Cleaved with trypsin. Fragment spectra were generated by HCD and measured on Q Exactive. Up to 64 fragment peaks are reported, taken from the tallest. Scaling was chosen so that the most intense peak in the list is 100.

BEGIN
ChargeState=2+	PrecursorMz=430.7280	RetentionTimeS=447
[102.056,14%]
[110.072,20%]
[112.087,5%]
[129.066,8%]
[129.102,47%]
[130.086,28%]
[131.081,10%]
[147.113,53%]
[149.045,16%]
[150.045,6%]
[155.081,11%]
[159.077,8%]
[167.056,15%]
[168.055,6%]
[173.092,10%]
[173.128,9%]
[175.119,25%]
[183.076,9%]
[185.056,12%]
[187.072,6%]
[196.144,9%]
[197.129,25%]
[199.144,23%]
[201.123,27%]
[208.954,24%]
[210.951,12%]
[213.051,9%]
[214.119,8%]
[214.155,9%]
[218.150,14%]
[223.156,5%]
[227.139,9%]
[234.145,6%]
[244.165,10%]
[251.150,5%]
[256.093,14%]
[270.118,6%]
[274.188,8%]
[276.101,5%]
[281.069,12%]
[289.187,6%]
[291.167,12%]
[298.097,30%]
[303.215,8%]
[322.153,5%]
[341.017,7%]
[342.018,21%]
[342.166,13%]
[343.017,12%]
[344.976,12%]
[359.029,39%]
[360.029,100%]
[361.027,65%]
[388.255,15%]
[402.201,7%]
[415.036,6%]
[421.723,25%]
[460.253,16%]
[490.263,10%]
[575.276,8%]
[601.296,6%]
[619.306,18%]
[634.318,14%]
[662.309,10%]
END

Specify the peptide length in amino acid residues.
Number of residues: 8.

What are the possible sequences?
{"QIEAQGSK": "99%"}

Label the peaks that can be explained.
102.056 (E immonium), 129.102 (y1-H2O+), 130.086 (y1-NH3+), 147.113 (y1+), 214.155 (a2+), 234.145 (y2+), 291.167 (y3+), 402.201 (y4-NH3+), 421.723 (p-H2O++), 490.263 (y5+), 601.296 (y6-H2O+), 619.306 (y6+)

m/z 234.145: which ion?
The identity of the m/z 234.145 peak is y2+: the last 2 residues (SK), charge 1+.

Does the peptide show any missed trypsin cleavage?
No missed sites.

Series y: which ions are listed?
y1, y2, y3, y5 and y6.

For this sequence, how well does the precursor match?
A theoretical m/z of 430.7272 puts the error at +1.7 ppm.